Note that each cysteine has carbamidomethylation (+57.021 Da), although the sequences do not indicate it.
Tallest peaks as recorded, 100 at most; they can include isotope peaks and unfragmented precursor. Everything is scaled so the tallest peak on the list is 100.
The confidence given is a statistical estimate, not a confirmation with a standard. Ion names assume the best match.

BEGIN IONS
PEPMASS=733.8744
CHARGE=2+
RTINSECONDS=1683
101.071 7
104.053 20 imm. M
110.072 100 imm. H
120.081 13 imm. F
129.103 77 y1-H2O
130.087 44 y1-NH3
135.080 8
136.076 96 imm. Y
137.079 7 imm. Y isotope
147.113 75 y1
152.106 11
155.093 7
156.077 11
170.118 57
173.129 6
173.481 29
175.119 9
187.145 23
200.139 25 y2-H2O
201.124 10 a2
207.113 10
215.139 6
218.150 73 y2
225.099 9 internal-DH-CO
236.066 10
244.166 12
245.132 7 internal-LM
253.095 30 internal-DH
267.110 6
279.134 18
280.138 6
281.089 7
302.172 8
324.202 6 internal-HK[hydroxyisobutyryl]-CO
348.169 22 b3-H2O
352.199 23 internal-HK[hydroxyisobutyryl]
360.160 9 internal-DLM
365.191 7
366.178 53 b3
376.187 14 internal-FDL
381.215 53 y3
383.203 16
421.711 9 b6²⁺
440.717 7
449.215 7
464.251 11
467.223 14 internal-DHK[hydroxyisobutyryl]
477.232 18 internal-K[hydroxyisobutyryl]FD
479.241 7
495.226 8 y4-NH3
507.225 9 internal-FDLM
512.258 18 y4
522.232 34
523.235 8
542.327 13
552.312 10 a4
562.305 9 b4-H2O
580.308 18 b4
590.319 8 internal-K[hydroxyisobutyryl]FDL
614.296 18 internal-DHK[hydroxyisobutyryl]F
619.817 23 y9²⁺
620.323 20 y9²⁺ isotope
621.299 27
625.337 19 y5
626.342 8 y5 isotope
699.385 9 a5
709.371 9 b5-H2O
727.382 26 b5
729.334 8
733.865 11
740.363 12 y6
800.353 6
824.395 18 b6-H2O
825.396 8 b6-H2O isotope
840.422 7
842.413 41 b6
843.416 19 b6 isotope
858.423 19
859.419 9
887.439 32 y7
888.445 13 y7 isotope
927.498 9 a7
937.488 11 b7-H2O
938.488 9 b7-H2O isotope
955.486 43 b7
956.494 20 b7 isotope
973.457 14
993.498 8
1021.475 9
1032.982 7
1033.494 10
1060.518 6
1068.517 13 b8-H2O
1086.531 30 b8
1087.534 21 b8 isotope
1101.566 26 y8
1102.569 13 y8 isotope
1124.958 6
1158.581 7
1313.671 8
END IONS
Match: LDHK[hydroxyisobutyryl]FDLMYAK
Reliability: good, 90%
Mods: hydroxyisobutyrylation on K4
Theoretical neutral mass: 1465.7275 Da
Share of listed intensity explained: 72%
Residues whose order the peaks leave open: L1-D2

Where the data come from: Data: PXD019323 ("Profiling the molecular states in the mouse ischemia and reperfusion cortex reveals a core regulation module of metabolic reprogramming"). Origin (species): Mus musculus. Peptides were generated by digestion with trypsin. MS/MS on Q Exactive Plus, fragmentation by HCD.